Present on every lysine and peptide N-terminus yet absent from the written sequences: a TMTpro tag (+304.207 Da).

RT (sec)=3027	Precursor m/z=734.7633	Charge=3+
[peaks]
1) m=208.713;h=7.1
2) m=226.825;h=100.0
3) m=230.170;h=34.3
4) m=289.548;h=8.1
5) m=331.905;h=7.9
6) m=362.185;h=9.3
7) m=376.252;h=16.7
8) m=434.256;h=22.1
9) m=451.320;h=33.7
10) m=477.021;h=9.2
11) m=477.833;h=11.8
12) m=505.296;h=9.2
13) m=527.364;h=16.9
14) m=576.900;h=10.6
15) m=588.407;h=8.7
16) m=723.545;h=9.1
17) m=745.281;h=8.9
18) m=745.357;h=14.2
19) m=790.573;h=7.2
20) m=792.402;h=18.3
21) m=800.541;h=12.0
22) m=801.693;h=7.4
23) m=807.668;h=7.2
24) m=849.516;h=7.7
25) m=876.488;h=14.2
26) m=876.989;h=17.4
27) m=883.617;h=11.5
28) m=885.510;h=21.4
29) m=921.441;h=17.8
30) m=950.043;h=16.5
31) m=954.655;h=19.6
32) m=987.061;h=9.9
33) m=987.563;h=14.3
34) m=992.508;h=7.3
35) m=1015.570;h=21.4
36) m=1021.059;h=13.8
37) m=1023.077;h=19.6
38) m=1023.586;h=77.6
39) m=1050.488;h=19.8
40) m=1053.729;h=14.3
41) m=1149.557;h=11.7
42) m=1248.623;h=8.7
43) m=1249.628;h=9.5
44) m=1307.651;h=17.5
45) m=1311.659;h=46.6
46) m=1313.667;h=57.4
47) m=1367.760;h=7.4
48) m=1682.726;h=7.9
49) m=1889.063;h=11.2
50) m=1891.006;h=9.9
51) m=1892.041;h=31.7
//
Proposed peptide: EATGEEEVVAKK - high
Elemental formula: C78[13C]21H167N17[15N]6O31
Monoisotopic mass: 2201.2725 Da
Error: -2.0 ppm
Intensity explained: 29%
Cleavages seen: 9 of 11
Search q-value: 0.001
Species: Bdellovibrio bacteriovorus
Peptide ends: one end was not made by the enzyme
Stretches of unproven order: T3-E5
Annotated peaks:
m/z 434.256: b1
m/z 451.320: y1
m/z 477.833: y3^2+
m/z 505.296: b2
m/z 527.364: y4^2+
m/z 576.900: y5^2+
m/z 792.402: b5
m/z 876.488: b11^2+
m/z 876.989: b11^2+ M+1
m/z 883.617: y2
m/z 921.441: b6
m/z 954.655: y3
m/z 1050.488: b7
m/z 1053.729: y4
m/z 1149.557: b8
m/z 1248.623: b9
m/z 1249.628: b9 M+1

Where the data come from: The protein sample was treated with trypsin for digestion. The instrument was Orbitrap Fusion Lumos.